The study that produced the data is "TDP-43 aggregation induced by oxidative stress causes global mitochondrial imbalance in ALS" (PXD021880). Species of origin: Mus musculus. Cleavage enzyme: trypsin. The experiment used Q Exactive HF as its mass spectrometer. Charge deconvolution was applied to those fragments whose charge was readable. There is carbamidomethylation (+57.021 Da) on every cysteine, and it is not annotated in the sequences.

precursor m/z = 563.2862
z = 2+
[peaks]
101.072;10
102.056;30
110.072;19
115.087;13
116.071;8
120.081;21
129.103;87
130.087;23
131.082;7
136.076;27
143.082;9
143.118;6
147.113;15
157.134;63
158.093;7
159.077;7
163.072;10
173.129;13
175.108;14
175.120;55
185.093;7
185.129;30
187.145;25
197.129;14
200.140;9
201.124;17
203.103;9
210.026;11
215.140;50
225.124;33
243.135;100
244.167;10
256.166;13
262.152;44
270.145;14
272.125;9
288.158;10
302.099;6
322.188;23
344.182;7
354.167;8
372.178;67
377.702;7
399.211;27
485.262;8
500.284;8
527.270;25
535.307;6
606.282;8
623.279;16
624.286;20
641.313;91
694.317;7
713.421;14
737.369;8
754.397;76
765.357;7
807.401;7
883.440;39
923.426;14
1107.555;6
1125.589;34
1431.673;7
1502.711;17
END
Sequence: (fo)-TLELNQHSR (confidence 0.90)
Elemental formula: C46H76N16O17
Bond coverage: 7 of 8
Neutral mass: 1124.558 Da
Labelled peaks: 101.072 [immonium Q]; 102.056 [a1]; 110.072 [immonium H]; 158.093 [y1-NH3]; 175.120 [y1]; 215.140 [a2]; 225.124 [b2-H2O]; 243.135 [b2]; 262.152 [y2]; 344.182 [a3]; 354.167 [b3-H2O]; 372.178 [b3]; 377.702 [y6(2+)]; 399.211 [y3]; 485.262 [b4]; 527.270 [y4]; 624.286 [y5-NH3]; 641.313 [y5]; 737.369 [y6-NH3]; 754.397 [y6]; 883.440 [y7]